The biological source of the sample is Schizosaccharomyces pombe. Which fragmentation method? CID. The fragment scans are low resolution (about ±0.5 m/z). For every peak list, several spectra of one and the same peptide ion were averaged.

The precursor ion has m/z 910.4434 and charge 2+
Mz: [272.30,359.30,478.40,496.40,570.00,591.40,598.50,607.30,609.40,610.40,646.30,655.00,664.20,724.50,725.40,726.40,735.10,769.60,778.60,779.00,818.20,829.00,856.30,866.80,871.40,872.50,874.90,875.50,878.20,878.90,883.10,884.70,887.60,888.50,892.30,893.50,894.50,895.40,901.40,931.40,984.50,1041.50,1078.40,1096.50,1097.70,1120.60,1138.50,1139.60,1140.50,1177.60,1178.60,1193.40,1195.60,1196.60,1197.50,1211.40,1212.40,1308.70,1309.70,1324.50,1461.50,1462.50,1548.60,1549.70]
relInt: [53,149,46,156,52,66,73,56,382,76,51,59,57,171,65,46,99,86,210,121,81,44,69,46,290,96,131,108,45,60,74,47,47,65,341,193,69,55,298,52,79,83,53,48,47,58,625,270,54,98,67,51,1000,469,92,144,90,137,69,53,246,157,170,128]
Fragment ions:
mz,ion
1195.60,y11
1138.50,y10
1196.60,y11+i
609.40,y5
901.40,p-H2O(2+)
871.40,y7
1139.60,y10+i
1461.50,b13
778.60,y14(2+)
724.50,y6
1548.60,b14
1462.50,b13+i
496.40,y4
359.30,y3
1211.40,b11
1308.70,y12
1549.70,b14+i
735.10,y13(2+)
1177.60,y11-H2O
872.50,y7+i
1212.40,b11+i
769.60,y14-H2O(2+)
1041.50,y9
818.20,b8-H2O
984.50,y8
610.40,y5+i
598.50,y11(2+)
1309.70,y12+i
591.40,y5-H2O
725.40,y6+i
655.00,y12(2+)
1120.60,y10-H2O
664.20,b6-H2O
607.30,b5-H2O
1324.50,b12
272.30,y2
1078.40,b10-H2O
931.40,b9-H2O
570.00,y10(2+)
1193.40,b11-H2O
1096.50,b10
829.00,y15(2+)
Rank 1: YTSC[Carbamidomethyl]IGPGLFDIHSPR - 0.99
Species: Schizosaccharomyces pombe